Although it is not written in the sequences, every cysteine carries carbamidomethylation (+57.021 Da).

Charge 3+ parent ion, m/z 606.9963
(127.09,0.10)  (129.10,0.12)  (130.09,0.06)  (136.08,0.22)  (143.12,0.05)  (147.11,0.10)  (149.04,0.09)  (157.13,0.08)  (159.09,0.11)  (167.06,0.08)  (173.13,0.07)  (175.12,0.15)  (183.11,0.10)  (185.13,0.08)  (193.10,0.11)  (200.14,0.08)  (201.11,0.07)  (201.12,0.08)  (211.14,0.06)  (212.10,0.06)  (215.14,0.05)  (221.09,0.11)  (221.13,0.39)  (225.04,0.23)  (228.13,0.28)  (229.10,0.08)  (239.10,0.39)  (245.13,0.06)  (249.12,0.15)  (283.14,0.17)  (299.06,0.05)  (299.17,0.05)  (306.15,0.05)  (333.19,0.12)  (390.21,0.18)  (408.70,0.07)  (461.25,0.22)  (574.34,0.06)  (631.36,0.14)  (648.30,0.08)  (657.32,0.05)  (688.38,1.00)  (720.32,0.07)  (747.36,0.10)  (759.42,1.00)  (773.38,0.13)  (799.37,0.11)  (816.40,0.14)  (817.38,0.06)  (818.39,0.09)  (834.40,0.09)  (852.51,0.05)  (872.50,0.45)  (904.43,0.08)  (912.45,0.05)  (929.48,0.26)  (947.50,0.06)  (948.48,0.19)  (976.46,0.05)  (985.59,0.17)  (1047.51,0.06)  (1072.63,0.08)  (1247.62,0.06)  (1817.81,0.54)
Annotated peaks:
147.11 → y(1) +K
333.19 → y(2) +W
390.21 → y(3) +G
461.25 → y(4) +A
574.34 → y(5) +L
631.36 → y(6) +G
688.38 → y(7) +G
759.42 → y(8) +A
872.50 → y(9) +L
985.59 → y(10) +I
1072.63 → y(11) +S
249.12 → b(2) +TF
306.15 → b(3) +G
648.30 → b(6) +VEN
747.36 → b(7) +V
834.40 → b(8) +S
947.50 → b(9) +I
129.10 → y(1)-H2O
130.09 → y(1)-NH3
816.40 → b(8)-H2O
817.38 → b(8)-NH3
929.48 → b(9)-H2O
221.13 → a(2)
157.13 → internal LA-CO
173.13 → internal SI-CO
183.11 → internal SI-H2O
185.13 → internal LA
201.12 → internal SI
228.13 → internal GGL
299.17 → internal LAGG
159.09 → W immonium
Candidate: TFGVENVSILAGGLAGWK
How sure: 0.99
Competing matches: none found
Modified residues: none | Elemental formula: C84H131N21O24 | Theoretical neutral mass: 1817.9676 Da | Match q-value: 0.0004 | From protein: Sulfurtransferase (sseA, A0A7H8UHI2) | Protein's organism: Enterobacter cloacae | Observed mass: 1817.967 Da | Residues the ladder does not order: T1-F2, V4-N6

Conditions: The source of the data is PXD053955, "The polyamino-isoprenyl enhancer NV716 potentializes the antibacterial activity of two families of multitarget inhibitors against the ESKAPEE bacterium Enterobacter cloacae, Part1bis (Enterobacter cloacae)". The sample is from Enterobacter cloacae. Conditions of this sample: strain: ATCC 23355; material: cell lysate; extract: streptavidin enrichment of click-labelled proteins. The peptides result from digestion with trypsin. Mass spectrometer: Q Exactive Plus. The software merged each recognised isotope cluster into one peak at charge 1.